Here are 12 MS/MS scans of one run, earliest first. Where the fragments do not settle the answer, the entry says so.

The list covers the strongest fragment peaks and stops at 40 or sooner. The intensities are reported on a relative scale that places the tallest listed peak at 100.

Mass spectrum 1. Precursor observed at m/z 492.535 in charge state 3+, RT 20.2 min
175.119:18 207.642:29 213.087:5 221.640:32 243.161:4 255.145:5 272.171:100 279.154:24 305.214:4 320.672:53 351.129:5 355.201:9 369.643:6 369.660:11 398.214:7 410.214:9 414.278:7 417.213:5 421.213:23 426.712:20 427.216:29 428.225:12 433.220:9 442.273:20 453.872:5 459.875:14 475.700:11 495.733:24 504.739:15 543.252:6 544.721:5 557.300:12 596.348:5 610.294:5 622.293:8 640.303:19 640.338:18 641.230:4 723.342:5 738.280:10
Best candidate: [+304.2071]-HDT[+79.9663]PDSS[+79.9663]PR (95%); alternatively [+304.2071]-HDT[+79.9663]PDS[+79.9663]SPR (5%)
The peaks do not settle the modification site.
Precursor neutral mass: 1474.583 Da
Peaks accounted for under the best match:
y2	272.171
b3-H3PO4²⁺	320.672
b1²⁺	221.640
b2²⁺	279.154
b5-H3PO4²⁺	426.712
b1	442.273
y6-H3PO4	640.303
b3-H3PO4	640.338
y1	175.119
parent-H3PO4³⁺	459.875
b2	557.300
y4-H3PO4	428.225
b3²⁺	369.660
b5²⁺	475.700
y6	738.280
a1	414.278
y5-H3PO4	543.252
y6²⁺	369.643
y2-NH3	255.145
internal-PD	213.087
whole tag	305.214
y5	641.230

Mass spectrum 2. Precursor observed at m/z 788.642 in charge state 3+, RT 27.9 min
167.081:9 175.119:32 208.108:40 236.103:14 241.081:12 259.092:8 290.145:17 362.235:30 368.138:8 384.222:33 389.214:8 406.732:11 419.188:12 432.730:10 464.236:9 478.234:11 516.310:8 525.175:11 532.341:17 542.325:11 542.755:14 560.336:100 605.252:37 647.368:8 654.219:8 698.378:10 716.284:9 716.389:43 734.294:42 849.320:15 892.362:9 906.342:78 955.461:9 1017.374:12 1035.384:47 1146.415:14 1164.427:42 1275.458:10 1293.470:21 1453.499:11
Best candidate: [+304.2071]-GPTSS[+79.9663]PC[+57.0215]EEEGDEGEEDR (95%)
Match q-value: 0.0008
Precursor neutral mass: 2362.904 Da
Peaks accounted for:
b3	560.336
y8	906.342
y9	1035.384
b5-H3PO4	716.389
y6	734.294
y10	1164.427
y5	605.252
y1	175.119
b1	362.235
y11	1293.470
a3	532.341
y2	290.145
y7	849.320
y10-H2O	1146.415
y3	419.188
y9-H2O	1017.374
internal-EE-H2O	241.081
y12	1453.499
b3-H2O	542.325
y11-H2O	1275.458
y6-H2O	716.284
internal-EE	259.092
b4	647.368

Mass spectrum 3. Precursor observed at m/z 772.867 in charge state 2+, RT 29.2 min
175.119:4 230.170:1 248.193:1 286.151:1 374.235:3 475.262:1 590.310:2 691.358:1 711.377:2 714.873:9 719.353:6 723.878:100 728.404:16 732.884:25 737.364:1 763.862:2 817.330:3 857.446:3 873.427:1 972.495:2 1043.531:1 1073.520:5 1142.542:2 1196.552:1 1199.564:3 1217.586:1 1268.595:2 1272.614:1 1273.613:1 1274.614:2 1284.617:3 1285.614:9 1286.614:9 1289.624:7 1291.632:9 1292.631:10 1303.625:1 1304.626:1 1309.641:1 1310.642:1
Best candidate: [+304.2071]-S[+79.9663]SEEPGVATQR (99%)
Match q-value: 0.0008
Precursor neutral mass: 1543.719 Da
Peaks accounted for:
parent-H3PO4²⁺	723.878
y7	728.404
b4-H3PO4	719.353
y10	1073.520
y1	175.119
y8	857.446
b4	817.330
b7-H3PO4	972.495
parent-H2O²⁺	763.862
b3-H3PO4	590.310
y7-NH3	711.377
b8-H3PO4	1043.531
y4	475.262
b6-H3PO4	873.427
y2-NH3	286.151

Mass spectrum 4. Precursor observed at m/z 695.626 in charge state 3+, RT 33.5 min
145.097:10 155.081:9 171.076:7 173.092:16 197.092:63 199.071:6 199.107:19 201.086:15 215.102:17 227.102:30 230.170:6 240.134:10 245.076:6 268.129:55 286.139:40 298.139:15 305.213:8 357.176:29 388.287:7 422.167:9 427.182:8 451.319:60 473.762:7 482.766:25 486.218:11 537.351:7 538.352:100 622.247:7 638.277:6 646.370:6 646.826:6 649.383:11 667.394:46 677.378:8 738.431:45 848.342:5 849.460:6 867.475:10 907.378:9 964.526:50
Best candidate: [+42.0106]-ATAAETS[+79.9663]AS[+79.9663]EPEAESK[+304.2071] (40%); alternatively [+42.0106]-ATAAET[+79.9663]S[+79.9663]ASEPEAESK[+304.2071] (30%); alternatively [+42.0106]-ATAAET[+79.9663]SAS[+79.9663]EPEAESK[+304.2071] (25%)
The peaks do not settle the modification site.
Precursor neutral mass: 2083.856 Da
Peaks accounted for under the best match:
y2	538.352
b2-H2O	197.092
y1	451.319
b3-H2O	268.129
y6	964.526
y3	667.394
y4	738.431
b3	286.139
internal-EP	227.102
b4	357.176
y6²⁺	482.766
internal-EP-CO	199.107
b2	215.102
internal-TA	173.092
internal-AE	201.086
internal-PEA	298.139
b5	486.218
y3-H2O	649.383
internal-TA-CO	145.097
y5	867.475
internal-TA-H2O	155.081
internal-EPEA	427.182
whole tag	305.213
y6-H2O²⁺	473.762
y5-H2O	849.460

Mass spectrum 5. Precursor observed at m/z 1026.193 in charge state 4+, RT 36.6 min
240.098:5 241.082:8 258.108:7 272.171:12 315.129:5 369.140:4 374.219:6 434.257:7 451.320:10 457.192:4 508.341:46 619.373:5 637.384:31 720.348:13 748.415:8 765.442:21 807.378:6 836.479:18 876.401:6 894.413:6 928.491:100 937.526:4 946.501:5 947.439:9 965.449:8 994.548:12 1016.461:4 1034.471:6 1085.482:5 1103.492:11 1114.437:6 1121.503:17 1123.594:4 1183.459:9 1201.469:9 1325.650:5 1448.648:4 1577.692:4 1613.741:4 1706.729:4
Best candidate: [+304.2071]-EGGGDSSAS[+79.9663]SPTEEEQEQGEIGAC[+57.0215]SDEGTAQEGK[+304.2071] (50%); alternatively [+304.2071]-EGGGDSSASS[+79.9663]PTEEEQEQGEIGAC[+57.0215]SDEGTAQEGK[+304.2071] (45%)
The peaks do not settle the modification site.
Precursor neutral mass: 4100.743 Da
Peaks accounted for under the best match:
y2	508.341
y3	637.384
y4	765.442
y5	836.479
b10-H3PO4	1121.503
b5	720.348
y7	994.548
y1	451.320
b8-H2O	947.439
b10-H2O	1201.469
b8	965.449
y4-NH3	748.415
b1	434.257
internal-EQ	258.108
b9-H2O	1114.437
b6	807.378
y4-H2O²⁺	374.219
b7-H2O	876.401
b7	894.413
b9-H3PO4	1034.471
internal-EQ-H2O	240.098
y3-H2O	619.373
y10	1325.650
internal-EQG	315.129
y13	1613.741
y6	937.526
internal-PTEE	457.192
b13-H3PO4	1448.648
y8	1123.594
b14-H3PO4	1577.692
b15-H3PO4	1706.729

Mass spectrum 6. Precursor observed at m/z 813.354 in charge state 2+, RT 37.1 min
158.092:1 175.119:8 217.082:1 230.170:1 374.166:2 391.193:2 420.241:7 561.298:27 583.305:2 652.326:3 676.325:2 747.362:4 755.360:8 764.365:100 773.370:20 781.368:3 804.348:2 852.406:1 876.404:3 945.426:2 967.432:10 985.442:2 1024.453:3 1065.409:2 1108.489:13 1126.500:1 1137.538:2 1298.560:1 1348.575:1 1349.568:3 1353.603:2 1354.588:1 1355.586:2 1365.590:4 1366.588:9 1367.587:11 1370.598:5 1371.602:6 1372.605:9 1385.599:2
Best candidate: [+304.2071]-DYS[+79.9663]EADGLSER (99%)
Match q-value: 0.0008
Precursor neutral mass: 1624.693 Da
Peaks accounted for:
parent-H3PO4²⁺	764.365
y5	561.298
y10-H3PO4	1108.489
b6-H3PO4	967.432
y1	175.119
b1	420.241
y7	747.362
y8	876.404
b3-H3PO4	652.326
b4-H3PO4	781.368
b7-H3PO4	1024.453
b10-H3PO4	1353.603
b8-H3PO4	1137.538
y3	391.193
y6	676.325
y3-NH3	374.166
parent-H2O²⁺	804.348
y9-H3PO4	945.426
b6	1065.409
b2	583.305
y1-NH3	158.092
internal-SE	217.082
b5-H3PO4	852.406

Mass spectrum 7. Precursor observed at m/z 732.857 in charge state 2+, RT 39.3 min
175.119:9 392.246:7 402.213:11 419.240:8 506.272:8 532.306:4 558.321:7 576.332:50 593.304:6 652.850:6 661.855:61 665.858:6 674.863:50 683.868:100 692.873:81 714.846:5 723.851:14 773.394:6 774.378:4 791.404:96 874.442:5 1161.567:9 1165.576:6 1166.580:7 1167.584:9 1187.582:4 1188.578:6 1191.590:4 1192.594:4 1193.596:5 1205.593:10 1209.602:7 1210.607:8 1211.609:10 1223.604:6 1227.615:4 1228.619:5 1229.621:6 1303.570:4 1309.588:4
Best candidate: [+304.2071]-STT[+79.9663]PTSSPFR (95%)
Precursor neutral mass: 1463.699 Da
Peaks accounted for:
parent-H3PO4²⁺	683.868
y7	791.404
b3-H3PO4	576.332
parent-H2O²⁺	723.851
y3-NH3	402.213
y1	175.119
y4	506.272
y3	419.240
b1	392.246
y7-H2O	773.394
y5	593.304
y8-H3PO4	874.442
y7-NH3	774.378

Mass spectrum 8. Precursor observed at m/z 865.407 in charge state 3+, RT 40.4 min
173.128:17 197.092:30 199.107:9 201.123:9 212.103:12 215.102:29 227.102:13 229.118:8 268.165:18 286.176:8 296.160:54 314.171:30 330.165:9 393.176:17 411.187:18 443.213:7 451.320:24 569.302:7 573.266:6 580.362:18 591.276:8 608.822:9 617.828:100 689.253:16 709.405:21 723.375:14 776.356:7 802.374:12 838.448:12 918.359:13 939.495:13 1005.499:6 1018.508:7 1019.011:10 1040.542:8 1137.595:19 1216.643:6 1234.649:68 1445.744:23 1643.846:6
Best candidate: [+42.0106]-ATVEPETT[+79.9663]PTPNPPTTEEEK[+304.2071] (70%); alternatively [+42.0106]-ATVEPET[+79.9663]TPTPNPPTTEEEK[+304.2071] (20%); alternatively [+42.0106]-ATVEPETTPT[+79.9663]PNPPTTEEEK[+304.2071] (10%)
The peaks do not settle the modification site.
Precursor neutral mass: 2593.199 Da
Peaks accounted for under the best match:
y8²⁺	617.828
y8	1234.649
b3-H2O	296.160
b2-H2O	197.092
b3	314.171
b2	215.102
y1	451.320
y10	1445.744
y3	709.405
y7	1137.595
y2	580.362
internal-TV-CO	173.128
y10²⁺	723.375
internal-EP	227.102
y5	939.495
y4	838.448
internal-PN	212.103
internal-PT	199.107
y8-H2O²⁺	608.822
internal-TVE	330.165
internal-TV	201.123
internal-VE	229.118
y6	1040.542
a3	286.176
b4	443.213
y7²⁺	569.302
y8-H2O	1216.643
y12	1643.846

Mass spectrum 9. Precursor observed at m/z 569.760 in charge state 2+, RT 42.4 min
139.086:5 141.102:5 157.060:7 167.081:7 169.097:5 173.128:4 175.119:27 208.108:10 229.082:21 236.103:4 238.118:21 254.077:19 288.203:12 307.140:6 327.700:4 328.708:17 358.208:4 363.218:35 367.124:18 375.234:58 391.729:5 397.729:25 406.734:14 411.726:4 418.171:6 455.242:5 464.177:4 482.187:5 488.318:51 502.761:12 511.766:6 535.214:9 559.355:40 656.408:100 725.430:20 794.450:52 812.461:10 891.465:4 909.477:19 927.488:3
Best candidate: [+42.0106]-ADSS[+79.9663]PALSLR (99%)
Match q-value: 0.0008
Precursor neutral mass: 1137.505 Da
Peaks accounted for:
y6	656.408
y3	375.234
y4	488.318
y5	559.355
y7-H3PO4²⁺	363.218
y1	175.119
b2	229.082
y7-H3PO4	725.430
y6²⁺	328.708
y8-H3PO4²⁺	406.734
y2	288.203
y8-H3PO4	812.461
b5-H3PO4	482.187
internal-PA-CO	141.102
internal-PA	169.097
y3-NH3	358.208
y9-H3PO4	927.488

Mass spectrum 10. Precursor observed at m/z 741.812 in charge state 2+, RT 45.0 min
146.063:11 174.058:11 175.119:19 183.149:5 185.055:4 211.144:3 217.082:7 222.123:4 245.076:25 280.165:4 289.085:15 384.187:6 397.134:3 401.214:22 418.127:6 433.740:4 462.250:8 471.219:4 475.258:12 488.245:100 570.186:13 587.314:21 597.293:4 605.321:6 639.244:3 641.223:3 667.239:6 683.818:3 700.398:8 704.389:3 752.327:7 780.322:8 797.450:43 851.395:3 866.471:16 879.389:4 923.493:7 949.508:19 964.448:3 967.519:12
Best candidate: [+42.0106]-MDETS[+79.9663]PLVSPER (99%)
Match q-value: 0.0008
Precursor neutral mass: 1481.609 Da
Peaks accounted for:
y4	488.245
y7	797.450
internal-DE	245.076
y3	401.214
y5	587.314
y1	175.119
y8-H3PO4	866.471
b2	289.085
y9-H3PO4	967.519
b1	174.058
a1	146.063
y6	700.398
internal-DE-CO	217.082
b3	418.127
y3-NH3	384.187
internal-PL-CO	183.149
y4-NH3	471.219
y8-H3PO4²⁺	433.740
y8	964.448
internal-PL	211.144

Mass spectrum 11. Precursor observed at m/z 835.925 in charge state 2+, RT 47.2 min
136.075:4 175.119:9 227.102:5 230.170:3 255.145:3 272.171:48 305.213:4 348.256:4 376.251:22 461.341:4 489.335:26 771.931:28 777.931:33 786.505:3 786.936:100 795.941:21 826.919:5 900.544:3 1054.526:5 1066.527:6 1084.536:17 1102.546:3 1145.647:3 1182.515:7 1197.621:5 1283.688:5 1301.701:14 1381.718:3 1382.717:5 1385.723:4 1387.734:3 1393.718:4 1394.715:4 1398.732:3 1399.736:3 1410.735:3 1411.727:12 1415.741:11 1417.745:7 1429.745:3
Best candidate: [+304.2071]-ALPSLNTGSSS[+79.9663]PR (95%)
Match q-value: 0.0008
Precursor neutral mass: 1669.835 Da
Peaks accounted for:
parent-H3PO4²⁺	786.936
y2	272.171
b2	489.335
b1	376.251
y11-H3PO4	1084.536
b11-H3PO4	1301.701
y1	175.119
y11	1182.515
y12-H3PO4	1197.621
parent-H2O²⁺	826.919
a1	348.256
whole tag	305.213
a2	461.341
b9	1145.647
y2-NH3	255.145
b6	900.544
b5	786.505

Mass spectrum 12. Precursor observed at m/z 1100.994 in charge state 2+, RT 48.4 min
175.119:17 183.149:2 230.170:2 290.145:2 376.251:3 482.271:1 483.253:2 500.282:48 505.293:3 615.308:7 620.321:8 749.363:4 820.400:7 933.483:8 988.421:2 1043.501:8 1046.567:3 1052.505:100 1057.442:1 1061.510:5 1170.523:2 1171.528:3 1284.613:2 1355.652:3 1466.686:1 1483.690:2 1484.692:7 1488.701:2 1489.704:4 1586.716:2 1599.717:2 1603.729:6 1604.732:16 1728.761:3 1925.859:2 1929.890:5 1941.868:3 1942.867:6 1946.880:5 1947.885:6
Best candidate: [+304.2071]-AEDEALLS[+79.9663]EEDDPIDR (99%)
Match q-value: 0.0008
Precursor neutral mass: 2199.973 Da
Peaks accounted for:
y4	500.282
y1	175.119
b6	933.483
b3	620.321
b5	820.400
y5	615.308
b12-H3PO4	1603.729
b4	749.363
b1	376.251
b7	1046.567
y10-H3PO4+i	1171.528
b2	505.293
y10-H3PO4	1170.523
y4-NH3	483.253
y13-H3PO4	1483.690
y2	290.145
b11-H3PO4	1488.701
y8	988.421
y9-H3PO4	1057.442
y4-H2O	482.271

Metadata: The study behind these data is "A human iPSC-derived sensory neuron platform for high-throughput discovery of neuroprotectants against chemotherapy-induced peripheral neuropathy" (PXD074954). Organism: Homo sapiens. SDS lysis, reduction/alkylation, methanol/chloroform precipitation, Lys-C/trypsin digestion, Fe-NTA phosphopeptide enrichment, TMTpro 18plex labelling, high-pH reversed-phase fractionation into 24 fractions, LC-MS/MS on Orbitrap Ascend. Sample details: run type: fraction series; extract: Fe-NTA phosphopeptide enrichment; fraction: 5. Proteolytic enzyme: trypsin. Mass spectrometer Orbitrap Ascend, fragmentation HCD.